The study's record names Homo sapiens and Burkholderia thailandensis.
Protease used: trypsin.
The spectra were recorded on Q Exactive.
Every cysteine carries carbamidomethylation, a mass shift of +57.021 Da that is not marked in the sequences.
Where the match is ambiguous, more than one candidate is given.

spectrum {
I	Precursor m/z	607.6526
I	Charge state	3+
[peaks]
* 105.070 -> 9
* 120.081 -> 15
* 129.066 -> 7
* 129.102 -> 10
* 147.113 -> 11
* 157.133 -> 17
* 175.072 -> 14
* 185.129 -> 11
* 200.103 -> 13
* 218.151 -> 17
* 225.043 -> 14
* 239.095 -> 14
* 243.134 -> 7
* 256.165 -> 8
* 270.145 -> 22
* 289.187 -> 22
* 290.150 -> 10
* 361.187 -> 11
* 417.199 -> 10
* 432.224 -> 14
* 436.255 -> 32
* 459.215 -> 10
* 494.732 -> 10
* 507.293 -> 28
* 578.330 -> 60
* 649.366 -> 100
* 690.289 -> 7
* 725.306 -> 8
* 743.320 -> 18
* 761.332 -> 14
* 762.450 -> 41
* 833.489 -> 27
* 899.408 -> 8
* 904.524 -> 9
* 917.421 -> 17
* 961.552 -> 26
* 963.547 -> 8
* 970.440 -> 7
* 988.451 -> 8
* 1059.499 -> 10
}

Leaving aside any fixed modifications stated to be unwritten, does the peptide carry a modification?
The answer is no.

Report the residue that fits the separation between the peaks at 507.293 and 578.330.
Gap of 71.037 observed, consistent with residue mass 71.037 for alanine (A).

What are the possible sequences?
#1 SSLEGTDAVGAALAAAFAAK, 99%

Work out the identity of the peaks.
imm. F	120.08
GA internal	129.07
y1-H2O	129.10
y1	147.11
AL-CO internal	157.13
b2	175.07
AL internal	185.13
GAA internal	200.10
y2	218.15
LE internal	243.13
AAL internal	256.17
b3-H2O	270.15
y3	289.19
AAF internal	290.15
AAAF internal	361.19
b4	417.20
y4	436.26
y5	507.29
y6	578.33
y7	649.37
b7	690.29
b8-H2O	743.32
b8	761.33
y8	762.45
y9	833.49
b10-H2O	899.41
y10	904.52
b10	917.42
y11	961.55
b11-H2O	970.44
b11	988.45
b12	1059.50

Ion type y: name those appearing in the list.
y1, y2, y3, y4, y5, y6, y7, y8, y9, y10 and y11.

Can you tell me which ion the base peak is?
m/z 649.366, ion y7, the last 7 residues (AAAFAAK), charge 1+.